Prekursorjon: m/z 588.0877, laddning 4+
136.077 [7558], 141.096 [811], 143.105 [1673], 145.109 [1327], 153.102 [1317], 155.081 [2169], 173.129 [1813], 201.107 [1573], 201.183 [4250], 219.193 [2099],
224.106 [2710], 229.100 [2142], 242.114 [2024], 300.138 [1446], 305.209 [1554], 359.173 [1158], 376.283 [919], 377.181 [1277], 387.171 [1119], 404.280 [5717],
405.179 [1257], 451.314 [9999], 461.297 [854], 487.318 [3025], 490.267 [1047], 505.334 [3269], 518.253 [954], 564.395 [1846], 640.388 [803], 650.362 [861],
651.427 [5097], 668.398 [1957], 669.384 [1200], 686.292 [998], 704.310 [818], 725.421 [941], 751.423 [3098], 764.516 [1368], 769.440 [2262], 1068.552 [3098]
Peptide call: [iTRAQ8plex]-VTYTPMAPGSYLISIK[iTRAQ8plex]
Confidence in the match: 0.99
Formula: C95[13C]14H177N23[15N]2O29S
Monoisotopic mass: 2348.3275 Da
Precursor error: -2.5 ppm
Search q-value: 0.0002
From protein: Filamin-A (FLNA, P21333)
Residues whose order the peaks leave open: P5-A7, P8-L12
Ion assignments: 136.077 = Imm-Y, 155.081 = PG internal, 229.100 = PM internal, 242.114 = PGS internal, 300.138 = PMA internal, 305.209 = cleaved tag, 376.283 = a1, 404.280 = b1, 451.314 = y1, 487.318 = b2-H2O, 505.334 = b2, 564.395 = y2, 640.388 = a3, 651.427 = y3, 668.398 = b3, 751.423 = b4-H2O, 764.516 = y4, 769.440 = b4, 1068.552 = b7

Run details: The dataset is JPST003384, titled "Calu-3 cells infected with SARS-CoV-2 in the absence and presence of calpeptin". Material from Homo sapiens was analysed. Sample conditions: strain: Calu-3; material: cells. The digesting enzyme was trypsin. The mass spectrometer was TripleTOF 5600.